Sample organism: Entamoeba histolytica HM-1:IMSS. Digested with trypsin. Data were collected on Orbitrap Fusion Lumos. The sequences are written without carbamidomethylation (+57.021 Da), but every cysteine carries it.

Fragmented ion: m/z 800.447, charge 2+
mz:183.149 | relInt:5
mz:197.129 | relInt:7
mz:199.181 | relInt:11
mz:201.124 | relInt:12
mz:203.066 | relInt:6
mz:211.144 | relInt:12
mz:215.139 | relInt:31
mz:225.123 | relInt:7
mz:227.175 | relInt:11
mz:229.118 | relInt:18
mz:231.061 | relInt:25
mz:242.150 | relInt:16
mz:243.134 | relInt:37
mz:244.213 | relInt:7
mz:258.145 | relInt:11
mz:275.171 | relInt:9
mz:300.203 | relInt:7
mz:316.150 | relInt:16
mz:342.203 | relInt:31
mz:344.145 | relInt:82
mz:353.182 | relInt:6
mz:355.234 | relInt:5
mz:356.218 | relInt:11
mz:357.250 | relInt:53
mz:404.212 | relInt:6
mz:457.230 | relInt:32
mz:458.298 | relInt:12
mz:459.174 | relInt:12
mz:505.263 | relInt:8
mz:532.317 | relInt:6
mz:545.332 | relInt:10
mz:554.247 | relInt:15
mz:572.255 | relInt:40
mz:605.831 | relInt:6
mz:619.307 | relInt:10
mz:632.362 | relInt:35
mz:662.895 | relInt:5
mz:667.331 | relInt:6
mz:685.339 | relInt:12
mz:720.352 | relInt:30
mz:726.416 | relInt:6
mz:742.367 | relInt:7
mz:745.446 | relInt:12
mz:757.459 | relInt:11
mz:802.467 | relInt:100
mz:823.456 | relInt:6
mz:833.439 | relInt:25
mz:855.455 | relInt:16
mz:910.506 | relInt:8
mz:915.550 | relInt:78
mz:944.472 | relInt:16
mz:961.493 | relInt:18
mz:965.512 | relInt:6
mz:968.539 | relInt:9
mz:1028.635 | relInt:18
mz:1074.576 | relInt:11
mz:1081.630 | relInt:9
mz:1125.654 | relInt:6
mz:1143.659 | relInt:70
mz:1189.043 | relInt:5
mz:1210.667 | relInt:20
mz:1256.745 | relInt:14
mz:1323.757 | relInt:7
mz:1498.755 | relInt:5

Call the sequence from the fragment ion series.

Precursor m/z 800.447, charge 2+, neutral mass 1598.879 Da.

y ladder, starting at 19.018 for water plus a proton, read from the C-terminus:
y ion 357.250: +338.232 = residues not identified by this step
y ion 458.298: +101.048 = T
y ion 545.332: +87.034 = S
y ion 632.362: +87.030 = S
y ion 745.446: +113.084 = L/I
y ion 802.467: +57.021 = G
y ion 915.550: +113.083 = L/I
y ion 1028.635: +113.085 = L/I
y ion 1143.659: +115.024 = D
y ion 1256.745: +113.086 = L/I
From the final y ion to the full peptide (MH+): 343.14 = residues not identified by this step

b series (read from the N-terminus; start 1.007, a proton):
b2 231.061: +230.054 = possibly D + D
b3 344.145: +113.084 = L/I
b4 457.230: +113.085 = L/I
b5 572.255: +115.025 = D
b6 685.339: +113.084 = L/I

These steps get as far as [gap 230.054]LLDLLGLSST[gap 338.232], leaving the gaps open. L stands for leucine or isoleucine, which have the same mass.

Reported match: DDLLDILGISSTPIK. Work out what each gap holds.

230.054 Da is DD, whose residues add up to 230.054.
338.232 Da is PIK, whose residues add up to 338.232.
Calculated mass 1598.877 Da; observed 1598.879 Da.

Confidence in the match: almost certain
Matched peaks: 357.25 -> y3, 458.30 -> y4, 545.33 -> y5, 632.36 -> y6, 745.45 -> y7, 802.47 -> y8, 915.55 -> y9, 1028.64 -> y10, 1143.66 -> y11, 1256.75 -> y12, 231.06 -> b2, 344.15 -> b3, 457.23 -> b4, 572.26 -> b5, 685.34 -> b6, 1125.65 -> y11-H2O, 554.25 -> b5-H2O, 667.33 -> b6-H2O, 203.07 -> a2, 316.15 -> a3, 183.15 -> int PI-CO, 199.18 -> int LL-CO, 201.12 -> int IS, 211.14 -> int PI, 227.18 -> int LL, 229.12 -> int DL, 258.15 -> int GIS, 342.20 -> int DLL